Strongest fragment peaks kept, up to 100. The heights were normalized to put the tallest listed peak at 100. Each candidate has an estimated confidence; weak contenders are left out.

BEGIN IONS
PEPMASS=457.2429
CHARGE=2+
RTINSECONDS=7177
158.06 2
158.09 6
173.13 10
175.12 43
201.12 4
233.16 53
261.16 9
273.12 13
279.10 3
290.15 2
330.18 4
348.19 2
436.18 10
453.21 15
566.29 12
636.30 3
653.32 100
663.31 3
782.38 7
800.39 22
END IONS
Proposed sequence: FLSAFSNK
Confidence: 0.90
Lower-ranked matches: LFSAFSNK [0.05]
The peaks leave doubt about the order of one residue pair.
Modified residues: none; Explained intensity: 61%; Cleavages seen: 4 of 7; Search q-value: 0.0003; Observed mass: 912.471 Da
Assigned peaks, assuming the first: 653.32 = b6; 233.16 = a2; 566.29 = b5; 173.13 = internal-LS-CO; 261.16 = b2; 330.18 = b3-H2O; 201.12 = internal-LS; 636.30 = y6-NH3; 348.19 = b3

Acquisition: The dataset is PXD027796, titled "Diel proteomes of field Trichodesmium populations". The sample: organism: Trichodesmium; material: colonies of mixed morphology; setting: open ocean surface, subtropical Atlantic; extract: SDS protein extract, tryptic digest. Proteolytic enzyme: trypsin. Instrument = Q Exactive HF.